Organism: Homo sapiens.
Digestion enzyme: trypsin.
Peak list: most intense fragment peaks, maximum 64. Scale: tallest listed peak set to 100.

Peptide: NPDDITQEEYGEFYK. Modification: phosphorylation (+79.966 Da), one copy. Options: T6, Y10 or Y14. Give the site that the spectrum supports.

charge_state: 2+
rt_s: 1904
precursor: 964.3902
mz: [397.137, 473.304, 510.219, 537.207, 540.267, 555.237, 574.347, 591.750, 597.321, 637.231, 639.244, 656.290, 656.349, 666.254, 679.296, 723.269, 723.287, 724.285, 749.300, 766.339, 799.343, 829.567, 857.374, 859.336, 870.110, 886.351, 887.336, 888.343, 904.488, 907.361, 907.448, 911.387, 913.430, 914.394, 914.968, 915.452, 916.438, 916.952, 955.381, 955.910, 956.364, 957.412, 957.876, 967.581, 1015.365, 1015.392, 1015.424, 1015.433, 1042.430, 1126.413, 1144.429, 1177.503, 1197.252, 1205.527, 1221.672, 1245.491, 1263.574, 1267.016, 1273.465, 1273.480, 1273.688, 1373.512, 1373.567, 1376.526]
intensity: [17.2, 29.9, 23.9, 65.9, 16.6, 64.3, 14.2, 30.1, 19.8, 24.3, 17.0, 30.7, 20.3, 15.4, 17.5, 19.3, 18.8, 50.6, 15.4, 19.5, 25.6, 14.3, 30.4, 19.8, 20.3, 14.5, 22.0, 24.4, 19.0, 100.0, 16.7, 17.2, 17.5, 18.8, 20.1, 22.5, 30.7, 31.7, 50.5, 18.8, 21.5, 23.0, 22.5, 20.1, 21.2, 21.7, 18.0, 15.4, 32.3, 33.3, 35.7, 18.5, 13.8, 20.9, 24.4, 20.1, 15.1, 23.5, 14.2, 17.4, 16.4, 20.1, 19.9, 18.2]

What is seen for y3 at 537.207, y4 at 666.254 and y5 at 723.269 fits Y14 and does not fit Y10. A modification at Y14 accounts for y3 at 537.207, b9 at 1042.430 and y8 at 1144.429, whereas one at T6 does not. Position of the modification: Y14. Written out: NPDDITQEEYGEFY[+79.9663]K.

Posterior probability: 99%
Fragment annotation: {"537.21": "y3 +FY[+79.9663]K", "666.25": "y4 +E", "723.27": "y5 +G", "886.35": "y6 +Y", "1015.39": "y7 +E", "1144.43": "y8 +E", "1373.51": "y10 +TQ", "907.36": "y14++", "555.24": "b5", "656.29": "b6 +T", "1042.43": "b9 +QEE", "1126.41": "y8-H2O", "766.34": "b7-H2O", "1245.49": "b11-NH3", "1373.57": "b12-H2O", "955.38": "precursor-H2O++"}